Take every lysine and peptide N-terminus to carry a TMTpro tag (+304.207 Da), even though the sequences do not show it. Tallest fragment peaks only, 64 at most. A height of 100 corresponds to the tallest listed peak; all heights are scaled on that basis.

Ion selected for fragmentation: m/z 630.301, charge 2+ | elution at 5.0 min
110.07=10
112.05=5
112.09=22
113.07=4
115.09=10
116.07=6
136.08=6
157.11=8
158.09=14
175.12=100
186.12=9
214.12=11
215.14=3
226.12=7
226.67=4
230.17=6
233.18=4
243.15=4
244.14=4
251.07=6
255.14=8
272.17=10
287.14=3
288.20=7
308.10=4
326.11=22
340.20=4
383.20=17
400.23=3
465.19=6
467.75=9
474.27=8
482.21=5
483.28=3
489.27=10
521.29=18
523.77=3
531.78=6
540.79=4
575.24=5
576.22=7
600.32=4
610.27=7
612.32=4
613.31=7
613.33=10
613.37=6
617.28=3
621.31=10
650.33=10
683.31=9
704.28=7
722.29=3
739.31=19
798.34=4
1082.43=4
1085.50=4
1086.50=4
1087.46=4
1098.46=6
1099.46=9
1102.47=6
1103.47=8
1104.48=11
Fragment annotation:
y1: 175.12
y2: 326.11
y3: 482.21
y4: 610.27
y5: 739.31
b2: 521.29
b3: 650.33
b5++: 467.75
y1-H2O: 157.11
y1-NH3: 158.09
y2-H2O: 308.10
y3-NH3: 465.19
y5-NH3: 722.29
imm R-NH3: 112.09
Best hit: TDEQRC[Trioxidation]R (0.90)
Molecular formula: C41[13C]7H83N15[15N]2O20S
Monoisotopic mass: 1258.5897 Da
Explained intensity: 43%

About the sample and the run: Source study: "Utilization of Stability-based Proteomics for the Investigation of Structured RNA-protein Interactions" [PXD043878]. Organism of origin: Homo sapiens. Conditions of this sample: strain: LNCaP; material: nuclear lysate. Cleaved with trypsin. Instrument: Orbitrap Exploris 480; fragmentation: HCD.